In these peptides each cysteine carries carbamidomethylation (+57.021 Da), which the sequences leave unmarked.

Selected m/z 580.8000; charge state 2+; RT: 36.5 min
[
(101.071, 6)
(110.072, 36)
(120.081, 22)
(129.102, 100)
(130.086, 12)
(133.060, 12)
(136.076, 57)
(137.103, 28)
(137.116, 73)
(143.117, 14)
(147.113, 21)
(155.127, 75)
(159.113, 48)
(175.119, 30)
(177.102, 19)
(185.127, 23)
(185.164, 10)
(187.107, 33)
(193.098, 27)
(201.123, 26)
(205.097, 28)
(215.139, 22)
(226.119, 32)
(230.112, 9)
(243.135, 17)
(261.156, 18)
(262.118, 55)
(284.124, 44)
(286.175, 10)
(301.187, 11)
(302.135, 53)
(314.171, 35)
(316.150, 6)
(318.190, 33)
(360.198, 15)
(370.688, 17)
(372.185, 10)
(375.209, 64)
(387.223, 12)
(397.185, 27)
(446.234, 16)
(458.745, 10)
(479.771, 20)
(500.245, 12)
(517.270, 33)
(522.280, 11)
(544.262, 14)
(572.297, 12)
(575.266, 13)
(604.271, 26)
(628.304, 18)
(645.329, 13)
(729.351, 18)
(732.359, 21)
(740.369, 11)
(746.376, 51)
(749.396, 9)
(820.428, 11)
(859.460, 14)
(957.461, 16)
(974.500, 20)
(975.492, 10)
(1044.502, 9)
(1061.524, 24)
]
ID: VSDLTQAANKN, almost certain
Mods: none
Error: +1.8 ppm
Share of listed intensity explained: 29%
Bond coverage: 9 of 10
Protein: Desmin (DES, P17661)
Position in protein: 300-310
Taxon: Homo sapiens
Measured neutral mass: 1159.585 Da
Order taken from the database: A8-N9
What each peak is: 101.071: Imm-Q | 133.060: y1 | 159.113: a2 | 187.107: b2 | 261.156: y2 | 284.124: b3-18 | 302.135: b3 | 316.150: internal SDL | 372.185: internal TQAA | 446.234: y4 | 500.245: y5-17 | 517.270: y5 | 628.304: y6-17 | 645.329: y6 | 729.351: y7-17 | 746.376: y7 | 859.460: y8 | 957.461: y9-17 | 1044.502: y10-17 | 1061.524: y10

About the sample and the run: The sample is from Homo sapiens. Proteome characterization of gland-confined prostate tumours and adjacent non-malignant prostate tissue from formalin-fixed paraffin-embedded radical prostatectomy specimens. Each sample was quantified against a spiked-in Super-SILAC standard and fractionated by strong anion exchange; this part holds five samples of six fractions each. For these spectra the fragmentation method was HCD.